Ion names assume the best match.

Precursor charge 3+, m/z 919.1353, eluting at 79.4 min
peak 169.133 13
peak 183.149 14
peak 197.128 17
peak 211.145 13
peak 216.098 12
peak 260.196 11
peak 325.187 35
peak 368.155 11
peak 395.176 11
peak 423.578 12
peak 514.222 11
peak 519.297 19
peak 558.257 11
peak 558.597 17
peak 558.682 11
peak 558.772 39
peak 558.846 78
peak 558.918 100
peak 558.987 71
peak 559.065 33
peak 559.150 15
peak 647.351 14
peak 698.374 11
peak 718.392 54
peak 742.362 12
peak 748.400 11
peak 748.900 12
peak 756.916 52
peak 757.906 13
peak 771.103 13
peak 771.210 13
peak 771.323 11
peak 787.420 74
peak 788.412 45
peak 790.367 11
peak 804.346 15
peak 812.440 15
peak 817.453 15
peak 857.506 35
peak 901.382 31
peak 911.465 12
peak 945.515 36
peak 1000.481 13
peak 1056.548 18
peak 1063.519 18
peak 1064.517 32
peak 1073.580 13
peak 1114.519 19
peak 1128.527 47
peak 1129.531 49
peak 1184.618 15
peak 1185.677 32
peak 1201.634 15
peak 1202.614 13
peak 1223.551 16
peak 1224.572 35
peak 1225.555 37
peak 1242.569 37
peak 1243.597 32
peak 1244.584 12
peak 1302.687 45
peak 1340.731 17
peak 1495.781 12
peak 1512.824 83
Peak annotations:
260.196,y2
519.297,y4
647.351,y5
718.392,y6
817.453,y7
945.515,y8
1073.580,y9
1201.634,y10
1302.687,y11
1512.824,y13
756.916,y13^2
514.222,b5
1114.519,b10
1242.569,b11
1056.548,y9-NH3
1184.618,y10-NH3
1495.781,y13-NH3
748.400,y13-NH3^2
812.440,y14-NH3^2
901.382,b8-NH3
1224.572,b11-H2O
1225.555,b11-NH3
325.187,int(PVQ)
748.900,y13-NH3^2 13C
Proposed peptides: {"NPSTNFQEPVQPLTQQQVAQMQLK with an M+1 precursor": "probable"}
PTMs: none | Elemental formula: C119H192N34O39S | Theoretical neutral mass: 2753.3807 Da | Backbone bonds with an ion: 12 of 23 | Taxon: Homo sapiens | Observed mass: 2754.384 Da (M+1 peak) | Order taken from the database: N1-N5, F6-V10, P12-L13, M21-Q22, L23-K24

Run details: Biological source: Homo sapiens. Conditions of this sample: strain: NB4; material: cells; medium: RPMI-1640; method: label-free nanoLC-MS/MS, Q Exactive, Top10 HCD. The protease used was trypsin. Peptides were fragmented with HCD.